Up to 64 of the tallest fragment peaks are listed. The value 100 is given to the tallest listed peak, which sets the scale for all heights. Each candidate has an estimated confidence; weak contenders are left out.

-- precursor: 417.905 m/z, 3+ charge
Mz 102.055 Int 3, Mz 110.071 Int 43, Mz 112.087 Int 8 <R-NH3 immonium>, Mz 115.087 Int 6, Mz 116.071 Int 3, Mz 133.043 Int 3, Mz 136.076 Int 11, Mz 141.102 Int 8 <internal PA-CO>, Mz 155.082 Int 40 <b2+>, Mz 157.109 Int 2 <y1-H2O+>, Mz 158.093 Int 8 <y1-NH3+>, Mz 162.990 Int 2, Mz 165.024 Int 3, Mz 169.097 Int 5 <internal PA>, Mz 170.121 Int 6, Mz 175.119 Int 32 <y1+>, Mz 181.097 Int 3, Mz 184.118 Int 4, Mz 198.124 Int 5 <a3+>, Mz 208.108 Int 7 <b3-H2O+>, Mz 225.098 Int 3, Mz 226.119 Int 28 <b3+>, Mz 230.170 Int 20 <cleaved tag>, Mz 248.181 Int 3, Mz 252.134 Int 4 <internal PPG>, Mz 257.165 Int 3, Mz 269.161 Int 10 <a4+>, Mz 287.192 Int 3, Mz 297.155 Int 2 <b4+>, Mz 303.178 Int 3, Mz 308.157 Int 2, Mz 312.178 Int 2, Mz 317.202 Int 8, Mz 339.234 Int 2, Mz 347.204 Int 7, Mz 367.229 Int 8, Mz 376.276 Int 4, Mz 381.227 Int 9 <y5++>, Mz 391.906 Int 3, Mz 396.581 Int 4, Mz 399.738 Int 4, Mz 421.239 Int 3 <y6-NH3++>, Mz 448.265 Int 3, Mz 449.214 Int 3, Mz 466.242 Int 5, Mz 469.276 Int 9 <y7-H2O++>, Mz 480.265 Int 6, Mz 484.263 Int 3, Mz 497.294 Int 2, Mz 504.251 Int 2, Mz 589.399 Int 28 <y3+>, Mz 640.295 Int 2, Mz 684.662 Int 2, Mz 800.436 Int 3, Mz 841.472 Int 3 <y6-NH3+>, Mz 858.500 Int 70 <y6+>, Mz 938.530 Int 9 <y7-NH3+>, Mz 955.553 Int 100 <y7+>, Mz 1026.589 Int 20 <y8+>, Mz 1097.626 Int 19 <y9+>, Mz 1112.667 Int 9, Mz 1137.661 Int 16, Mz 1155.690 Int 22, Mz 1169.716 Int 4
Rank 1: GPAAPPGDK(+229.16)GR
Confidence: confident, 99%
Matched intensity: 66%
Bonds covered: 7 of 10
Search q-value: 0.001
Organism: Homo sapiens
Neutral mass: 1250.693 Da
Order taken from the database: G1-P2, G7-D8, K9-G10

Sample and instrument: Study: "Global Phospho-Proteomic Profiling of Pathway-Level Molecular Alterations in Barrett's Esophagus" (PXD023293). Sample source (organism): Homo sapiens. Digestion enzyme: trypsin. Tandem mass spectra were obtained on Q Exactive HF-X. Note that fragments of known charge are reported as if singly charged.